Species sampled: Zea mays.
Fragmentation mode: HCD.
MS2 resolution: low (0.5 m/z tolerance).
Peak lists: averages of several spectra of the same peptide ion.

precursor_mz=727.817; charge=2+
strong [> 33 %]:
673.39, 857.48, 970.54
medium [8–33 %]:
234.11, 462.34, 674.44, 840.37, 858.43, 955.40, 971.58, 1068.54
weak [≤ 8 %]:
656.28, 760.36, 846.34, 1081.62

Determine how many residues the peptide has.
13 residues.

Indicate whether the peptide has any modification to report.
Yes, it carries phosphorylation on S7.

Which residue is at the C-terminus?
Arginine, symbol R.

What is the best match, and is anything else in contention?
SGNQLDS(+79.97)PNSTVR [confident]

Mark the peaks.
857.48	y8-H3PO4
673.39	y6
970.54	y9-H3PO4
858.43	y8-H3PO4 M+1
955.40	y8
840.37	y7
462.34	y4
971.58	y9-H3PO4 M+1
674.44	y6 M+1
1068.54	y9

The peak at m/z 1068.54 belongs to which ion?
The ion y9 accounts for m/z 1068.54: the last 9 residues (LDSPNSTVR), charge 1+.

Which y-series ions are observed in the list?
y4, y6, y7, y8 and y9.